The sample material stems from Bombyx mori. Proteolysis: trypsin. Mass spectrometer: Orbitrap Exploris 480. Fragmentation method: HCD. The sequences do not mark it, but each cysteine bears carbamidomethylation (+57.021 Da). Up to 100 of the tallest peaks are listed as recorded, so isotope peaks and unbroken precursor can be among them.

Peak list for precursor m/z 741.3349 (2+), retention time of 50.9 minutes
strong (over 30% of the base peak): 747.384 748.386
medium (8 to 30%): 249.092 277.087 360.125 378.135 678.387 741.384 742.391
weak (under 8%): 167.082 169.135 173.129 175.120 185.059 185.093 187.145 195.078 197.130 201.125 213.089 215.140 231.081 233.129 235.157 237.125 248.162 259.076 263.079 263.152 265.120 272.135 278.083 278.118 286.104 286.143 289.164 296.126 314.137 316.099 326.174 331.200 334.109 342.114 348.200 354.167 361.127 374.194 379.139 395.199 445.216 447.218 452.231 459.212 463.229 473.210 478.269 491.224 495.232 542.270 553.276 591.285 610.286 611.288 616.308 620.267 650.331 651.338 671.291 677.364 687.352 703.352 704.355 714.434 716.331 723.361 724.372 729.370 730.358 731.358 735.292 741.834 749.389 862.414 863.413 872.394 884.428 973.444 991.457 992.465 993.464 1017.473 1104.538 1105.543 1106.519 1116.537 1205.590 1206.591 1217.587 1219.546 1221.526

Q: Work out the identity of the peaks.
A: 175.120 = y1 +R; 289.164 = y2 +N; 452.231 = y3 +Y; 553.276 = y4 +T; 650.331 = y5 +P; 747.384 = y6 +P; 374.194 = y6^2; 862.414 = y7 +D; 991.457 = y8 +E; 1104.538 = y9 +I; 1205.590 = y10 +T; 277.087 = b2 +M[Oxidation]E; 378.135 = b3 +T; 491.224 = b4 +I; 620.267 = b5 +E; 735.292 = b6 +D; 272.135 = y2-NH3; 729.370 = y6-H2O; 730.358 = y6-NH3; 973.444 = y8-H2O; 213.089 = b2-CH4SO; 259.076 = b2-H2O; 314.137 = b3-CH4SO; 360.125 = b3-H2O; 473.210 = b4-H2O; 671.291 = b6-CH4SO; 249.092 = a2; 463.229 = a4; 187.145 = TI-CO internal; 197.130 = TI-H2O internal; 215.140 = TI internal; 237.125 = TY-CO internal; 265.120 = TY internal; 459.212 = TIED internal; 361.127 = b3-H2O M+1; 379.139 = b3 M+1; 651.338 = y5 M+1; 731.358 = y6-NH3 M+1; 748.386 = y6 M+1; 749.389 = y6 M+2; 863.413 = y7 M+1; 992.465 = y8 M+1; 993.464 = y8 M+2; 1105.543 = y9 M+1; 1206.591 = y10 M+1

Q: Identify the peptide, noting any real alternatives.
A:
1) M[Oxidation]ETIEDPPTYNR [99%]